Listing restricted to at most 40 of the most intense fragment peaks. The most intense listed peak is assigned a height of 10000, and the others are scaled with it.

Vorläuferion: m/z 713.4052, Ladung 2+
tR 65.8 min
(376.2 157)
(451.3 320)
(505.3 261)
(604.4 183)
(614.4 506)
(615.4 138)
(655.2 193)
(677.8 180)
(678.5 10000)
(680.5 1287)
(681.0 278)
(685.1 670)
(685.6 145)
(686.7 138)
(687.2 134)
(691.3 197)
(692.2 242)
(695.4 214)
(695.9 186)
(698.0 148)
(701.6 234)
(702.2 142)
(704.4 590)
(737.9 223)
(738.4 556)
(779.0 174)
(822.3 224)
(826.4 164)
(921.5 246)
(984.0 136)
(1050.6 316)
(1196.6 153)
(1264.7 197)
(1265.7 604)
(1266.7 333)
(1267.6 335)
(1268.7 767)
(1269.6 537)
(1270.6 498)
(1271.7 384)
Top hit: [TMTpro]-AEVSGVGTVFR
Estimated probability: 0.98
Modified residues: a TMTpro tag on the N-terminus
Error: +0.7 ppm
Intensity explained: 51%
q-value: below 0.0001
Source protein: Mannose-6-phosphate isomerase (KY5_3190c, A0A291Q9G4)
Fragment ions: y6 at 678.5; parent-18(2+) at 704.4; y8 at 822.3; y9 at 921.5; y10 at 1050.6

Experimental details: Sample organism: Streptomyces formicae. The sample: material: whole-cell biomass; medium: SFM agar; time: 5 days growth. The digesting enzyme was trypsin. MS instrument: Orbitrap Eclipse | fragmentation: CID. Fragments were measured at unit resolution, so match them within 0.5 m/z.